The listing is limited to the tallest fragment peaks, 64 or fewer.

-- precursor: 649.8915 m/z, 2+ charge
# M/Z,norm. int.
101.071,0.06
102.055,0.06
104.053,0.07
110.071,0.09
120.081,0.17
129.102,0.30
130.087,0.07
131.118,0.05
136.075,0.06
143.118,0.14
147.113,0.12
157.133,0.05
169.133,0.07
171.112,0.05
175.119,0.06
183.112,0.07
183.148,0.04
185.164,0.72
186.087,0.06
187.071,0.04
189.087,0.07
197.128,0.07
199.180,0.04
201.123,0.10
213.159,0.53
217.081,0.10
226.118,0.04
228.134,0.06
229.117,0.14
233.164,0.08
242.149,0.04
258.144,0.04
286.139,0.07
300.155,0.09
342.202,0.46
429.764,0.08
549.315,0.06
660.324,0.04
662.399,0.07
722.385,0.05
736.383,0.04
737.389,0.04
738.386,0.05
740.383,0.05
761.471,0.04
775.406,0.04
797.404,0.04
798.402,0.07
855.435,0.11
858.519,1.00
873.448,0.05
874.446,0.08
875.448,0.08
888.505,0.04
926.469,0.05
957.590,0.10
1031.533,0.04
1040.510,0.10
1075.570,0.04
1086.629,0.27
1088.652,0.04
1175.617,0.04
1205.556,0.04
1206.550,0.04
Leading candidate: IVEVPVIFINR (confidence 0.99)
PTMs: none | Formula: C62H103N15O15 | Mass error: -5.7 ppm | Backbone bonds with an ion: 7 of 10 | Precursor neutral mass: 1297.768 Da | Order not shown by the fragments: I1-V2, F8-N10
Assignments:
Imm-E	102.055
Imm-F	120.081
int. VP-CO	169.133
y1+	175.119
a2+	185.164
int. VP	197.128
int. VE-CO	201.123
b2+	213.159
int. IN	228.134
int. VE	229.117
b3+	342.202
y7++	429.764
y4+	549.315
y5+	662.399
y6+	761.471
y7+	858.519
y8+	957.590
y9+	1086.629

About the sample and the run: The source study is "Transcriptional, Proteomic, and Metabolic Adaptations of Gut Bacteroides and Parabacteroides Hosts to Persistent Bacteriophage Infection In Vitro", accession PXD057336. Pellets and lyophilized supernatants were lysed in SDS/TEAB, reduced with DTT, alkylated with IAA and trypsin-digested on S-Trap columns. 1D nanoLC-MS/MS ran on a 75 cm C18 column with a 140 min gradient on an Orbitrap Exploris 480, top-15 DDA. Protein digestion was performed with trypsin. Run on Orbitrap Exploris 480, fragmented with HCD.